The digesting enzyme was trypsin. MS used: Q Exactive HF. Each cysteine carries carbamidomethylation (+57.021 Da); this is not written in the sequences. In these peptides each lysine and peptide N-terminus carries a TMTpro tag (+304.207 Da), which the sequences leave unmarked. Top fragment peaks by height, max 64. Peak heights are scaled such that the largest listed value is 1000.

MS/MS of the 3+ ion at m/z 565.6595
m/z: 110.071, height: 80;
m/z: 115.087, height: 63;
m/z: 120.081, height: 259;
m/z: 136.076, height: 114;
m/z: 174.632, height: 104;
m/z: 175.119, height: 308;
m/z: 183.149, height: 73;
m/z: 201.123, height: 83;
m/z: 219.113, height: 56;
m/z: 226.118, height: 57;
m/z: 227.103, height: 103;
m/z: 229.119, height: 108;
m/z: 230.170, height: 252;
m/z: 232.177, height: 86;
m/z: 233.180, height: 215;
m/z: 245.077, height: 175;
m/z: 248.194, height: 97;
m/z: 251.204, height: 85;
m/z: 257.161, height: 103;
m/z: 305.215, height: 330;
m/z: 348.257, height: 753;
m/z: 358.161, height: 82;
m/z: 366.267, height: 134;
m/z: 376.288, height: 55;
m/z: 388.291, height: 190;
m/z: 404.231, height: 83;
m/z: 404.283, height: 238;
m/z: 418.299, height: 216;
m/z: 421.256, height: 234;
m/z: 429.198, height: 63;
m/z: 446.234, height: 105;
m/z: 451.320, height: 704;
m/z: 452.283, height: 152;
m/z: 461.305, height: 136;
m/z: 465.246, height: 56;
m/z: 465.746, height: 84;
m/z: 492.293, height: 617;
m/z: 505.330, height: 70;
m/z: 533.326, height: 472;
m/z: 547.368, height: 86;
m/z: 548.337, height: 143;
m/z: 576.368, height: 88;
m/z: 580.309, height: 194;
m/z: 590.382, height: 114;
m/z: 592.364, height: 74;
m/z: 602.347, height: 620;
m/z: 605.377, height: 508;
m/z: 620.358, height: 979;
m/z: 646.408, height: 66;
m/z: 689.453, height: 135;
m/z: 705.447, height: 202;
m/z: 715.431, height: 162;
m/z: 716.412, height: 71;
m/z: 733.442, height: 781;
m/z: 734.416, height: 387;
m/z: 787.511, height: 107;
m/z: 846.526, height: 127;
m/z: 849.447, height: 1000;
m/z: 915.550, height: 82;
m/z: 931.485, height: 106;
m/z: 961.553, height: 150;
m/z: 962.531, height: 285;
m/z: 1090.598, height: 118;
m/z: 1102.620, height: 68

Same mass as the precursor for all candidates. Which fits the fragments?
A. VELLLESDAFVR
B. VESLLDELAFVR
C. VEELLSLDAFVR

B
Matching b and y ions: 6 for A, 14 for B and 5 for C.

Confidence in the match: high, 99%
Peaks accounted for: y7 = 849.447; b3 = 620.358; b4 = 733.442; b3-H2O = 602.347; y4 = 492.293; y5 = 605.377; b2 = 533.326; y6 = 734.416; whole tag = 305.215; y1 = 175.119; y8 = 962.531; immonium F = 120.081; b1 = 404.283; y3 = 421.256; a4 = 705.447; internal DE = 245.077; b4-H2O = 715.431; b6 = 961.553; b5 = 846.526; b7 = 1090.598; internal LD = 229.119; y2-NH3 = 257.161; internal SL = 201.123; y3-NH3 = 404.231; internal LDE = 358.161; a3 = 592.364; y6-H2O = 716.412; a2 = 505.330; internal DELA = 429.198; internal AF = 219.113; a1 = 376.288